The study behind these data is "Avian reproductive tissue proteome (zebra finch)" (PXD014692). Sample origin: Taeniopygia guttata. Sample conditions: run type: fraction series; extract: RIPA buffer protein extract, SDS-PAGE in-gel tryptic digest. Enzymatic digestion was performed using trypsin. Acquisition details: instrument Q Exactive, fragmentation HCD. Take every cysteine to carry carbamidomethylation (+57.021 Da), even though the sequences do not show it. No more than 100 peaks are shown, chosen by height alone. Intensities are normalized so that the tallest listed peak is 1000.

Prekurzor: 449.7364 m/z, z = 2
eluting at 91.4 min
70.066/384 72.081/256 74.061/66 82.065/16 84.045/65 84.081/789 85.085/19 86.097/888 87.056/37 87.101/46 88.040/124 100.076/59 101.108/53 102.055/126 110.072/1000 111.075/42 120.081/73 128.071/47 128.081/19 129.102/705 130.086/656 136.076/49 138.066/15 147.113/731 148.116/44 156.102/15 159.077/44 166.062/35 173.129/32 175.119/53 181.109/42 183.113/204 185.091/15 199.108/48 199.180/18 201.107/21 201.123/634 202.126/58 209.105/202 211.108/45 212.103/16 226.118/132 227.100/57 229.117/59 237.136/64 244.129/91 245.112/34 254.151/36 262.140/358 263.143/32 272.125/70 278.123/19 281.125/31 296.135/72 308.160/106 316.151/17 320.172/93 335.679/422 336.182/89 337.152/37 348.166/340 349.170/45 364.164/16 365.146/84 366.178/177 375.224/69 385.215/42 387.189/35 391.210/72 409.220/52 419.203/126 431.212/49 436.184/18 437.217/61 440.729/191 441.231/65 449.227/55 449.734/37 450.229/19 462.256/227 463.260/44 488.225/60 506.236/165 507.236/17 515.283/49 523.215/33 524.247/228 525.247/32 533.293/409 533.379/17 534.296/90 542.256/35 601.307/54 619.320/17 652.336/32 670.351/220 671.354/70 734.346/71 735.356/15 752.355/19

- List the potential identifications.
  EVHASLDK, probability 0.99

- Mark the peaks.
  72.081 imm. V, 84.045 imm. E-H2O, 84.081 imm. K-NH3, 85.085 imm. K-NH3 iso1, 86.097 imm. L/I, 87.101 imm. L/I iso1, 88.040 imm. D, 101.108 imm. K, 102.055 a1, 110.072 imm. H, 111.075 imm. H iso1, 129.102 y1-H2O, 130.086 y1-NH3, 147.113 y1, 148.116 y1 iso1, 159.077 AS internal, 181.109 HA-CO internal, 201.123 a2, 202.126 a2 iso1, 209.105 HA internal, 211.108 b2-H2O, 229.117 b2, 237.136 VH internal, 244.129 y2-H2O, 245.112 y2-NH3, 262.140 y2, 263.143 y2 iso1, 278.123 HAS-H2O internal, 296.135 HAS internal, 316.151 SLD internal, 335.679 y6(2+), 336.182 y6(2+) iso1, 348.166 b3-H2O, 349.170 b3-H2O iso1, 366.178 b3, 375.224 y3, 385.215 y7(2+), 387.189 ASLD internal, 409.220 a4, 419.203 b4-H2O, 437.217 b4, 440.729 parent-H2O(2+), 441.231 parent-H2O(2+) iso1, 449.734 parent(2+), 462.256 y4, 463.260 y4 iso1, 506.236 b5-H2O, 507.236 b5-H2O iso1, 515.283 y5-H2O, 524.247 b5, 525.247 b5 iso1, 533.293 y5, 534.296 y5 iso1, 619.320 b6-H2O, 652.336 y6-H2O, 670.351 y6, 671.354 y6 iso1, 734.346 b7-H2O, 752.355 b7

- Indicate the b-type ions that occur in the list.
  b2, b3, b4, b5 and b7.

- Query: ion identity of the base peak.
  The peak at m/z 110.072 comes from imm. H, that is, the immonium ion of histidine.